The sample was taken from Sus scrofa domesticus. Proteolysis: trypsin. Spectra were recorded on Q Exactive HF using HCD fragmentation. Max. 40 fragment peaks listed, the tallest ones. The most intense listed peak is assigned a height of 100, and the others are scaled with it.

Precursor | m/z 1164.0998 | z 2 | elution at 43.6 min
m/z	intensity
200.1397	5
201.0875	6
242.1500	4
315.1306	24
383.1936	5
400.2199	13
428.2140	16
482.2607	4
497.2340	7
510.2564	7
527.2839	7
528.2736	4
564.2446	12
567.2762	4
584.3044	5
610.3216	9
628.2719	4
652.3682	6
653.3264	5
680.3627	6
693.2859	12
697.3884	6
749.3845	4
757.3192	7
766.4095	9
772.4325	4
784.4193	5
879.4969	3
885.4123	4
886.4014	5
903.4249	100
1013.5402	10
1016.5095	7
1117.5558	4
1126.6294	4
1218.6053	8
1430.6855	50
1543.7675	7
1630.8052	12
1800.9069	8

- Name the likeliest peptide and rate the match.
  AENIVGLSLPDTTIPIEC(+57.02)QEK (99%)

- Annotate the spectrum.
  b2 201.0875; b3 315.1306; a4 400.2199; b4 428.2140; b5-NH3 510.2564; b5 527.2839; y4 564.2446; b6-NH3 567.2762; b6 584.3044; int(PIEC(+57.02)Q) 628.2719; b7-NH3 680.3627; y5 693.2859; b7 697.3884; int(PIEC(+57.02)QE) 757.3192; b8-H2O 766.4095; b8 784.4193; b9-H2O 879.4969; y7-H2O 885.4123; y7-NH3 886.4014; y7 903.4249; y8 1016.5095; y9 1117.5558; y10 1218.6053; y12 1430.6855; y13 1543.7675; y14 1630.8052; y16 1800.9069

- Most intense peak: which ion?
  What appears at m/z 903.4249 is y7, namely the last 7 residues (PIECQEK), charge 1+.

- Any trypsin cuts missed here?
  None.

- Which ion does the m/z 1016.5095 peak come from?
  The annotation at m/z 1016.5095 is y8, which stands for the last 8 residues (IPIECQEK), charge 1+.

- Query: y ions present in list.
  y4, y5, y7, y8, y9, y10, y12, y13, y14 and y16.